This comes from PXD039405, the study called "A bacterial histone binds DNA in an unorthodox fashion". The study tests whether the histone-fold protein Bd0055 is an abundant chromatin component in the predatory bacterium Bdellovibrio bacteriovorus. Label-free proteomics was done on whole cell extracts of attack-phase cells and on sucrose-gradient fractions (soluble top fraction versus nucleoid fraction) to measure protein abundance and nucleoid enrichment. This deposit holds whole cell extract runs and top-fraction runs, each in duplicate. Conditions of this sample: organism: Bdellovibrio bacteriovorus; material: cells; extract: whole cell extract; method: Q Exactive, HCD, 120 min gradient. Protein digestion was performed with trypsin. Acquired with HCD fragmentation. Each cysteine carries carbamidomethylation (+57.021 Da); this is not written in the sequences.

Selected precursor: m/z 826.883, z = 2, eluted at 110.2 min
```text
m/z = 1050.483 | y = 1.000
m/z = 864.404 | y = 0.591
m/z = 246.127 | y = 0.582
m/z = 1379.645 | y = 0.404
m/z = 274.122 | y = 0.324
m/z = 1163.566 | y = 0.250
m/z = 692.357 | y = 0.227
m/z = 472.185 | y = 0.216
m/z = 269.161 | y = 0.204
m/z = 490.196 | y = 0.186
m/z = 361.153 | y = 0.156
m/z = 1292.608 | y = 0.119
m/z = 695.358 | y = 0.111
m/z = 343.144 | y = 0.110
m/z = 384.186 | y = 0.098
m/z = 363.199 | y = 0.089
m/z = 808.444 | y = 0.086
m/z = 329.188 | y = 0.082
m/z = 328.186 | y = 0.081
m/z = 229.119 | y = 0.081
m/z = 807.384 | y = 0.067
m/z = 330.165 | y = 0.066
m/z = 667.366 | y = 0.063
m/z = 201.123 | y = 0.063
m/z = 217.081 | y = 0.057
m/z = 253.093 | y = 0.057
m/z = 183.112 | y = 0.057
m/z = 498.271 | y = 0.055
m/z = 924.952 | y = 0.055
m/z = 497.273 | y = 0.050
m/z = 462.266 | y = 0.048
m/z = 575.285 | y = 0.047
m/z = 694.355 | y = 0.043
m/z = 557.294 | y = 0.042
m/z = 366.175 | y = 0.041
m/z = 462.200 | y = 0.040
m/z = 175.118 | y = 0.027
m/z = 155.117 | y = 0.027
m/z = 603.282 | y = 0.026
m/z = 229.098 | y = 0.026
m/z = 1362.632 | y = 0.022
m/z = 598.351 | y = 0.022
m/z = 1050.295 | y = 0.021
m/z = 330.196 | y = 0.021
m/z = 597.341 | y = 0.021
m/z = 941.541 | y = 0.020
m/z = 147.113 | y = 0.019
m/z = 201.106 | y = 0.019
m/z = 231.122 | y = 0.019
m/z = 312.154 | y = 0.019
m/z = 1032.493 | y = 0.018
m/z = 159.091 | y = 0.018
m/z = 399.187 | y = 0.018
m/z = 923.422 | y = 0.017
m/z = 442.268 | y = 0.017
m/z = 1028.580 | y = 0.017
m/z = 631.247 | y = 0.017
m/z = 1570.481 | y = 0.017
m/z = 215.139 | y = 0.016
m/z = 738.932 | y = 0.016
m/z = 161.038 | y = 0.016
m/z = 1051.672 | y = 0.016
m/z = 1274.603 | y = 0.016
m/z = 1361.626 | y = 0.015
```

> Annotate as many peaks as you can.
y(1) 175.12 | y(3) 363.20 | y(4) 462.27 | y(6) 692.36 | y(7) 807.38 | y(8) 864.40 | y(9) 1050.48 | y(10) 1163.57 | y(11) 1292.61 | y(12) 1379.65 | b(2) 274.12 | b(3) 361.15 | b(4) 490.20 | b(5) 603.28 | y(11)-H2O 1274.60 | y(12)-H2O 1361.63 | b(3)-H2O 343.14 | b(4)-H2O 472.19 | a(2) 246.13 | a(4) 462.20 | a(5) 575.29 | LS-H2O internal 183.11 | LS internal 201.12 | SE internal 217.08 | EV internal 229.12 | LSE-H2O internal 312.15 | LSE internal 330.17 | imm. W 159.09 | y(12)-H2O isotope 1362.63

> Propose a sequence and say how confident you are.
CLSEIWGDTEVTSR
Conf.: 99%

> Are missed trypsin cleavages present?
No.